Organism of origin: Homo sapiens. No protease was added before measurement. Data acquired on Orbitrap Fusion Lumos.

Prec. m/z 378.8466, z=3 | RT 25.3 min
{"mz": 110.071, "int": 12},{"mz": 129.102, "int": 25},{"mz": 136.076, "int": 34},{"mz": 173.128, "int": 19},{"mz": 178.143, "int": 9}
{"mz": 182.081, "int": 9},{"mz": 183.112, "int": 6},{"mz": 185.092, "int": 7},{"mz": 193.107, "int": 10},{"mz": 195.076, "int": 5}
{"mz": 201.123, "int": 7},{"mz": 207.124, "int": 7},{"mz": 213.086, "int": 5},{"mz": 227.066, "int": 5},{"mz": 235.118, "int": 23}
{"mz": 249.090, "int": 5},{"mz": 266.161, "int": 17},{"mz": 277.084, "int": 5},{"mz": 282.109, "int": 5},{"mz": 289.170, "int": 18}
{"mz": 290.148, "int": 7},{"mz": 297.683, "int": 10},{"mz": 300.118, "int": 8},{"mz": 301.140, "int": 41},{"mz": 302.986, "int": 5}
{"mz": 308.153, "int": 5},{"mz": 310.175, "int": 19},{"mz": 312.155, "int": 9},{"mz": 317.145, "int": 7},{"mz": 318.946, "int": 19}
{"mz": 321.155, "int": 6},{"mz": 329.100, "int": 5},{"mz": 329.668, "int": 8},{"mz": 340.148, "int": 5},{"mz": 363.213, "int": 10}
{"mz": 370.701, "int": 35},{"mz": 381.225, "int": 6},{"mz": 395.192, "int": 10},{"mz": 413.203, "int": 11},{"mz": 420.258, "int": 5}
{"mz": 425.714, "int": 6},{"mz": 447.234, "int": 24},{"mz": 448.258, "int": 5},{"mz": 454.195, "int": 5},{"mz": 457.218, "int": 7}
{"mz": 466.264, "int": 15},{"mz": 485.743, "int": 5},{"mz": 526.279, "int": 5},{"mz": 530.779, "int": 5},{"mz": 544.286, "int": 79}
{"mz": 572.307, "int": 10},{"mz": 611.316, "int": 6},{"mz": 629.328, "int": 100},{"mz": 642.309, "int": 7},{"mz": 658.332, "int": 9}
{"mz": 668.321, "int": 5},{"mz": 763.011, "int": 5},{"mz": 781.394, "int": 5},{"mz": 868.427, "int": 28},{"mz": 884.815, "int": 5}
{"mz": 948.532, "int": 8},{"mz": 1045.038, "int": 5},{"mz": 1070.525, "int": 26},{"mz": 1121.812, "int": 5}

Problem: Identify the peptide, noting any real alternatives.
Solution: M(ox)ESINPHKY 99%

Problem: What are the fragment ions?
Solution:
imm. H 110.071
imm. Y 136.076
y1 182.081
b2-CH4SO 213.086
a2 249.090
b2 277.084
b3-CH4SO 300.118
y2 310.175
y5-NH3++ 321.155
y5++ 329.668
int(PHK) 363.213
b4-CH4SO 413.203
y3 447.234
y4-H2O 526.279
y4 544.286
y5 658.332